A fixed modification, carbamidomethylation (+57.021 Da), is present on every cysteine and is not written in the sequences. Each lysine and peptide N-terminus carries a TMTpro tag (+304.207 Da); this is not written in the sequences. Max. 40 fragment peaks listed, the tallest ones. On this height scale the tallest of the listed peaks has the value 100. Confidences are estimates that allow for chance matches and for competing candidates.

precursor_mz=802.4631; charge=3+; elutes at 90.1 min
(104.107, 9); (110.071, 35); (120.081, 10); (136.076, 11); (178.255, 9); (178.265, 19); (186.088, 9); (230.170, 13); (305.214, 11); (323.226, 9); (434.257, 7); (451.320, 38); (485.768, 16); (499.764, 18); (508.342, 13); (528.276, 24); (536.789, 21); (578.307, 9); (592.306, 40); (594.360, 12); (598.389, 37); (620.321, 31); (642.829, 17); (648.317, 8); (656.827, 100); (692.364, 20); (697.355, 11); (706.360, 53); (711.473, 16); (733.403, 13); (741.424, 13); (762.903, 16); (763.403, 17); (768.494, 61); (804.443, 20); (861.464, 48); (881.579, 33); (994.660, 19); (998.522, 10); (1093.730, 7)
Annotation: 451.320 = y1 +K; 598.389 = y2 +F; 711.473 = y3 +L; 768.494 = y4 +G; 881.579 = y5 +I; 994.660 = y6 +L; 1093.730 = y7 +V; 434.257 = b1 +E; 620.321 = b3 +AD; 733.403 = b4 +L; 804.443 = b5 +A; 861.464 = b6 +G; 998.522 = b7 +H; 499.764 = b7^2; 528.276 = b8^2 +G; 592.306 = b9^2 +Q; 656.827 = b10^2 +E; 706.360 = b11^2 +V; 762.903 = b12^2 +L; 648.317 = b10-17^2; 697.355 = b11-18^2; 186.088 = internal GQ; 110.071 = imm H; 120.081 = imm F; 305.214 = intact tag; 763.403 = b12^2+i
Sequence: EADLAGHGQEVLIGLFK
Posterior probability: 0.99
Calculated monoisotopic mass: 2404.3611 Da
Matched intensity: 78%
Bonds covered: 15 of 16
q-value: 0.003
Source protein: Myoglobin (Mb, P04247)
Stretches of unproven order: A2-D3

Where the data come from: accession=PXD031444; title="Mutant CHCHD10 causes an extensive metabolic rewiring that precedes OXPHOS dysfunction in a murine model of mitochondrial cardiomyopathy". This one is from Mus musculus. Experimental condition: material: heart. Digest: trypsin. How were the spectra acquired? On Orbitrap Fusion Lumos, using HCD.